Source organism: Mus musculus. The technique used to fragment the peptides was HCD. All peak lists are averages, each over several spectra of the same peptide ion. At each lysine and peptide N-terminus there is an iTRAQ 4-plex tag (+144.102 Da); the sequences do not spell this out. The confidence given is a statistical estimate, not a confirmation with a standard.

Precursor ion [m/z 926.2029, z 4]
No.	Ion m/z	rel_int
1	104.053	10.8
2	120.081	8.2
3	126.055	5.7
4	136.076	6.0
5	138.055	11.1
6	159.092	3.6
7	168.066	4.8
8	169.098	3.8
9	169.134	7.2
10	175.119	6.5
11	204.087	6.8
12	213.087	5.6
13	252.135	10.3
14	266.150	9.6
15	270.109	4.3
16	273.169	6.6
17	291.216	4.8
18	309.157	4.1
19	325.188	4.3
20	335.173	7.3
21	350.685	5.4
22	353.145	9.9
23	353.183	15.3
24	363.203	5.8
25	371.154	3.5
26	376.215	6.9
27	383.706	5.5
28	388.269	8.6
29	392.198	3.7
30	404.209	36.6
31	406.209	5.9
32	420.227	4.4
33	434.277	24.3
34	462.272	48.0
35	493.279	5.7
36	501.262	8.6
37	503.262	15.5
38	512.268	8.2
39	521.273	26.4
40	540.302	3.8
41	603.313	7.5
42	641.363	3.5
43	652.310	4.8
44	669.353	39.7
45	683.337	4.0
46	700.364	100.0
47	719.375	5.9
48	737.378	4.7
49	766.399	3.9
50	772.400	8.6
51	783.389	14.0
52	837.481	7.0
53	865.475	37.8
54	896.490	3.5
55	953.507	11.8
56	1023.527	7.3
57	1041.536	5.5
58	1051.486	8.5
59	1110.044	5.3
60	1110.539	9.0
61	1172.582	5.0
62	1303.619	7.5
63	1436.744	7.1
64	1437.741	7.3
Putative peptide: GAMPPAPVPPGTPAPPGPATMMPDGTLGLT[+79.9663]PPTTER
Assignment confidence: 0.90
Modified residues: phosphorylation on T30
Calculated mass: 3700.7826 Da
Matched intensity: 68%
Bond coverage: 10 of 35
Protein match: Non-POU domain-containing octamer-binding protein (Nono, Q99K48)
Location: 401-436
Residues the ladder does not order: G1-A2, P5-A6, P9-L27, G28-T30, P32-E35
Matched peaks: 104.053 -> imm. M | 169.098 -> internal PA | 175.119 -> y1 | 213.087 -> internal PD | 252.135 -> internal PPG | 266.150 -> internal PPA | 270.109 -> internal PDG | 273.169 -> b2 | 350.685 -> y6^2+ | 353.183 -> internal PPGT | 363.203 -> internal PPAP | 371.154 -> internal PDGT | 376.215 -> a3 | 404.209 -> b3 | 420.227 -> internal PAPPG | 462.272 -> internal PPAPV | 501.262 -> b4 | 521.273 -> internal PPGTPA | 603.313 -> y5 | 641.363 -> a6 | 669.353 -> b6 | 683.337 -> y6-NH3 | 700.364 -> y6 | 766.399 -> b7 | 837.481 -> a8 | 865.475 -> b8 | 896.490 -> y8-H3PO4 | 953.507 -> y9-H3PO4 | 1051.486 -> y9 | 1110.044 -> y22-H3PO4^2+ | 1110.539 -> y22-H3PO4^2+ isotope | 1436.744 -> y14-H3PO4 | 1437.741 -> y14-H3PO4 isotope